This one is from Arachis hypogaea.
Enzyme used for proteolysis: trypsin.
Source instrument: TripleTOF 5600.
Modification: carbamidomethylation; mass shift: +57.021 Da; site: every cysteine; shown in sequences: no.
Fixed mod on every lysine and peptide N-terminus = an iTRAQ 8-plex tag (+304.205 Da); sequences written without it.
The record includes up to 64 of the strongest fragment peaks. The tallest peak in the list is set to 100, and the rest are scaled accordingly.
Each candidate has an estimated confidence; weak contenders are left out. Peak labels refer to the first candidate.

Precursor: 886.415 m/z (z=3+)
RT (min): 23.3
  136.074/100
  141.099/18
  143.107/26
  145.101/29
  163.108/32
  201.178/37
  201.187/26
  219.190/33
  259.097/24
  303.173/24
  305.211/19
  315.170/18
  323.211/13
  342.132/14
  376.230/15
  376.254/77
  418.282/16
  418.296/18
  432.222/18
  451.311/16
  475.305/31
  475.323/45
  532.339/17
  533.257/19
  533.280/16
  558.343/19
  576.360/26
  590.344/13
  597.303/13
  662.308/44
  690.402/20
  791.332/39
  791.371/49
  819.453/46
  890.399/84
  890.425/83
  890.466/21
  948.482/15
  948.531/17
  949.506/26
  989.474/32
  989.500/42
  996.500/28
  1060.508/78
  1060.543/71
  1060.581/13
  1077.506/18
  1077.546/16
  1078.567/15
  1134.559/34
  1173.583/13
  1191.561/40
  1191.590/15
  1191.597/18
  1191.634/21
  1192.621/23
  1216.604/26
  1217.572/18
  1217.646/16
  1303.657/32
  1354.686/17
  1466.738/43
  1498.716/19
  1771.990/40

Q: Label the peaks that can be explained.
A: y3 +AGR = 303.173, y4 +E = 432.222, y5 +T = 533.257, y6 +E = 662.308, y7 +E = 791.371, y8 +V = 890.425, y9 +V = 989.500, y10 +A = 1060.543, y12 +GV = 1216.604, y13 +S = 1303.657, y14 +Y = 1466.738, b1 +A = 376.254, b2 +V = 475.323, b3 +T = 576.360, b4 +N = 690.402, b5 +E = 819.453, b6 +E = 948.482, b7 +E = 1077.546, b8 +G = 1134.559, b9 +G = 1191.590, b10 +Y = 1354.686, b12 +SG = 1498.716, b3-H2O = 558.343, b7-NH3 = 1060.508, b9-H2O = 1173.583, internal EE = 259.097, internal VTN = 315.170, Y immonium = 136.074, whole tag = 305.211, b7 M+1 = 1078.567

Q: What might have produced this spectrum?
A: AVTNEEEGGYSGVAVVEETEAGR - secure, 99%